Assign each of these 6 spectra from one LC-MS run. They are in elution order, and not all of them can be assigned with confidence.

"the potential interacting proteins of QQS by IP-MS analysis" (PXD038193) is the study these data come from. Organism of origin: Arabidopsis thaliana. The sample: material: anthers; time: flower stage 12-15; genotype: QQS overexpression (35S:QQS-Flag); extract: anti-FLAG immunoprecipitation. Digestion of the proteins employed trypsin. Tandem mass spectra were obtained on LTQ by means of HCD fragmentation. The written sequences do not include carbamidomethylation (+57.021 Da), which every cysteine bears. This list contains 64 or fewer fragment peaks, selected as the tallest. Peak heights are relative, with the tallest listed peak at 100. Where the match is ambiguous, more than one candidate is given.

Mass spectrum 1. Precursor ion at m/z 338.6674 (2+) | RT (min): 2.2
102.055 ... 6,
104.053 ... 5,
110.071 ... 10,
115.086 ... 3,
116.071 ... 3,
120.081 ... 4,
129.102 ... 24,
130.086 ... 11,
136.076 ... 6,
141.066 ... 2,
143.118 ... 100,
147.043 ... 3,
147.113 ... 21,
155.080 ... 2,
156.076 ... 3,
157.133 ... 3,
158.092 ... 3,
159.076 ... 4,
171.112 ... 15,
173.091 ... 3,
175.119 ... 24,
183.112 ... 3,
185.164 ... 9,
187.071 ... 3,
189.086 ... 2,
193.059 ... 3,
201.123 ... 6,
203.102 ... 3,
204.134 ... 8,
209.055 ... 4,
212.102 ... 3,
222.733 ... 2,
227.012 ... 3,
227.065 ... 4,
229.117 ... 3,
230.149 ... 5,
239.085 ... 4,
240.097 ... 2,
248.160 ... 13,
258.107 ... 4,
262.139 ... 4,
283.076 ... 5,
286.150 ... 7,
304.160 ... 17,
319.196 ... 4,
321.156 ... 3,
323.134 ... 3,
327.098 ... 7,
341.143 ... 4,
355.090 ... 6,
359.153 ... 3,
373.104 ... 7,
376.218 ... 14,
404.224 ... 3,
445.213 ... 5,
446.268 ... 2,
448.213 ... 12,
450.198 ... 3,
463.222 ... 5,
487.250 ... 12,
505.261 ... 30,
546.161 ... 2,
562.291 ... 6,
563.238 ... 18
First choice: no peptide assigned

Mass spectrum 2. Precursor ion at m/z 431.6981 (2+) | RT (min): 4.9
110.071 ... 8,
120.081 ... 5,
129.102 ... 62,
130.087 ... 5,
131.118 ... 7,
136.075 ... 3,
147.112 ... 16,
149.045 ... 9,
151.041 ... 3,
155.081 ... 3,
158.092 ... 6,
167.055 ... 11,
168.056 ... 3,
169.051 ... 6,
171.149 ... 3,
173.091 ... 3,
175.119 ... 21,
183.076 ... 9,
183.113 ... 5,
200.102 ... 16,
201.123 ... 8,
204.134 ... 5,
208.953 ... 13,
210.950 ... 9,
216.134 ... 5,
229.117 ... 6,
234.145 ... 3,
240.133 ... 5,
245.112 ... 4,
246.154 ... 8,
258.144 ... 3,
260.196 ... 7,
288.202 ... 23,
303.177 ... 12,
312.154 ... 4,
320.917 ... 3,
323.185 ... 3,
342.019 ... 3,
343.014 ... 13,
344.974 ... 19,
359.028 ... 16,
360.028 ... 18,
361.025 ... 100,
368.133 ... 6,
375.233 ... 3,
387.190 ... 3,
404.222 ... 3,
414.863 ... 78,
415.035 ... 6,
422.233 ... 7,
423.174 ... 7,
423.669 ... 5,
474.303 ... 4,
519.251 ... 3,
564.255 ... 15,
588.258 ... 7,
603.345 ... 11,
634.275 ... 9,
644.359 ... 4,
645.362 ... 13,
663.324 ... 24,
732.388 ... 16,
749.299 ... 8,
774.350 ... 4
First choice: LDDTDQR
Estimated probability: 80%
Competing matches: none in contention
Fragment matches: y1+ (175.119) | y2+ (303.177) | y4+ (519.251) | y5+ (634.275) | y6+ (749.299) | b2+ (229.117) | y1-NH3+ (158.092) | a2+ (201.123)

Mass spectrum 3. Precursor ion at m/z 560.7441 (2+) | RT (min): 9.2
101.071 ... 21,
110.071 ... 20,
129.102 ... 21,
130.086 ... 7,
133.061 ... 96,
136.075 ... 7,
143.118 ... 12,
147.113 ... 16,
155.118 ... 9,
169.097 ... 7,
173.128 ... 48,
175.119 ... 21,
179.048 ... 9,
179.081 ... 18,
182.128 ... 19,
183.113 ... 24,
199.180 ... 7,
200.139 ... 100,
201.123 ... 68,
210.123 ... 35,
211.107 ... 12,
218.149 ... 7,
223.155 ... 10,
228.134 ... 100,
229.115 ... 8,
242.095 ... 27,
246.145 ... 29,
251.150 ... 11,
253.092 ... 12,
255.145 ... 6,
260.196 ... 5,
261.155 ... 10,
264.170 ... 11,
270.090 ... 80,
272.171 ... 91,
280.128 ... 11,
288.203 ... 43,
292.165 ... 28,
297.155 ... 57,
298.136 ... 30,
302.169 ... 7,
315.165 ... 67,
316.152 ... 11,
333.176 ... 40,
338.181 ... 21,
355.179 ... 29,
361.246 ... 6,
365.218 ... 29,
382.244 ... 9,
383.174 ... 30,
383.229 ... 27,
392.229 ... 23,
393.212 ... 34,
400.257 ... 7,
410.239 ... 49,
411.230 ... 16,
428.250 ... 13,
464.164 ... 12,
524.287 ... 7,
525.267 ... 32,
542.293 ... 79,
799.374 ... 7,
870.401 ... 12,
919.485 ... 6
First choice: unknown

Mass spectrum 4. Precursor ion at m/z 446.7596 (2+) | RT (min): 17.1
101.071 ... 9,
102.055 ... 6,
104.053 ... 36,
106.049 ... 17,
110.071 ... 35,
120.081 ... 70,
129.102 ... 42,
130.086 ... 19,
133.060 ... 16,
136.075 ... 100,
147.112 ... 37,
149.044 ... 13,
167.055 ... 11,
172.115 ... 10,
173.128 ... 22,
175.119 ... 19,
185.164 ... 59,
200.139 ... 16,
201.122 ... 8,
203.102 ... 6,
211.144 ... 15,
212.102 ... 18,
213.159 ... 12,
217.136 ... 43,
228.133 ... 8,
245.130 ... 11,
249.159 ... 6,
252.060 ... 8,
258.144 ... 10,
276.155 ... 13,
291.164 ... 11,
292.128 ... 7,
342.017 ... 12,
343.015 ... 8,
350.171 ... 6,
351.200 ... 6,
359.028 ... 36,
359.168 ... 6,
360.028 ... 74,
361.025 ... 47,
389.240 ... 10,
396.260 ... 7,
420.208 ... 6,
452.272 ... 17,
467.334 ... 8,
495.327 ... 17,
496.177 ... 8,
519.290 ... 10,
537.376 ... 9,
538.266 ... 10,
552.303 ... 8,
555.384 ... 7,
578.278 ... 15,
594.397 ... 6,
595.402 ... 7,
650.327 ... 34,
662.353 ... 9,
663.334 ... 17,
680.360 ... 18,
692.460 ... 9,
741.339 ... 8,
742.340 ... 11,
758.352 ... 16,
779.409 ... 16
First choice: LVQYIEK
Estimated probability: 90%
Competing matches: none in contention
Modifications: none | Share of listed intensity explained: 31%
Fragment matches: y1+ (147.112) | y2+ (276.155) | y3+ (389.240) | y4+ (552.303) | y5+ (680.360) | b2+ (213.159) | y1-H2O+ (129.102) | y1-NH3+ (130.086) | y2-H2O+ (258.144) | y5-H2O+ (662.353) | y5-NH3+ (663.334) | a2+ (185.164) | Q immonium (101.071) | E immonium (102.055) | Y immonium (136.075)
Further peaks fit a co-eluting peptide: KGPLVVYGTEGSK/3 at m/z 445.58, with y3+ (291.164) | b4+ (396.260) | y4+ (420.208) | b5+ (495.327) | y6+ (578.278) | b6+ (594.397) | y7+ (741.339)

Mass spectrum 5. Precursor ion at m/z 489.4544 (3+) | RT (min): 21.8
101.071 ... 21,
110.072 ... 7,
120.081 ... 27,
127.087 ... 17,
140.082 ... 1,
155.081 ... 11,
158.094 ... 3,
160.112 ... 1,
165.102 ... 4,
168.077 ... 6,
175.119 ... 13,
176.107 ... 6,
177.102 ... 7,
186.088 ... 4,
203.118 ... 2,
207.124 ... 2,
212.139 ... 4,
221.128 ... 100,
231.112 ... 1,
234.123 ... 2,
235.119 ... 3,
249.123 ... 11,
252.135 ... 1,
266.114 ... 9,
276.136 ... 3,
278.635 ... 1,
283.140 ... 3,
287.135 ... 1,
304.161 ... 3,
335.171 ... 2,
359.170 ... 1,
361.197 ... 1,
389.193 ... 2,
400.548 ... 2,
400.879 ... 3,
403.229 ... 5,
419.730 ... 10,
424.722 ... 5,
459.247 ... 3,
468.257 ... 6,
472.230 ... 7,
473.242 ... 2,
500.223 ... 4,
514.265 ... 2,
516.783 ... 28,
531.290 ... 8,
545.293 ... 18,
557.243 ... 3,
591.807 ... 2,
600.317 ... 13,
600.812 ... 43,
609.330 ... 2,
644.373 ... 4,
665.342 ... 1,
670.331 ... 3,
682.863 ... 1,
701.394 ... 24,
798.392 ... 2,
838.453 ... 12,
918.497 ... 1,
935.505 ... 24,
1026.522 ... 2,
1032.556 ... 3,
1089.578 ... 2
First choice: not identified
Several fragments fit a peptide of similar m/z: TFQGPPHGIQVER/3 at m/z 489.26, with y1+ (175.119) | b2+ (249.123) | y2+ (304.161) | y3+ (403.229) | y4+ (531.290) | y5+ (644.373) | y6+ (701.394) | y7+ (838.453) | y8+ (935.505) | y9+ (1032.556) | y10+ (1089.578)

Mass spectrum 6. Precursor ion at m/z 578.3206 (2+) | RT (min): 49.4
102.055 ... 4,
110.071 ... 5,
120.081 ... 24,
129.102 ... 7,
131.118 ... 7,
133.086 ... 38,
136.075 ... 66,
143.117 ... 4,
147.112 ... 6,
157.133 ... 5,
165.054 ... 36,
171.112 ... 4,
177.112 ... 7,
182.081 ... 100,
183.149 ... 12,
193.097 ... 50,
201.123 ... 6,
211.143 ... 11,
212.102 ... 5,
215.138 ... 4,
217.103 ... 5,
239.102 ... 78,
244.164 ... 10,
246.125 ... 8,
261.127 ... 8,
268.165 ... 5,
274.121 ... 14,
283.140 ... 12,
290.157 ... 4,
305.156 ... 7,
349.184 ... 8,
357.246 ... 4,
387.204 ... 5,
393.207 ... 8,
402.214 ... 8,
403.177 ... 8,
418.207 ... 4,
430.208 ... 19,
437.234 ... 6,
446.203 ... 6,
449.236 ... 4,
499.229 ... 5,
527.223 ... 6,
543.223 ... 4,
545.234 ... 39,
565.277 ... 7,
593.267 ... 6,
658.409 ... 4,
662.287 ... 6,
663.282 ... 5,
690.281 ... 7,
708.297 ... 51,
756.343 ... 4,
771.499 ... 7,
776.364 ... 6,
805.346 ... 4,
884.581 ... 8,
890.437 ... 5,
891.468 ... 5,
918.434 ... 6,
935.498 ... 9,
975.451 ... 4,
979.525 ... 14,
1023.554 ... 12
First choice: KGPRACELPK
Estimated probability: 25%
Competing matches: none in contention
Fragment matches: y1+ (147.112) | y2+ (244.164) | y3+ (357.246) | y7++ (437.234) | y1-H2O+ (129.102) | E immonium (102.055)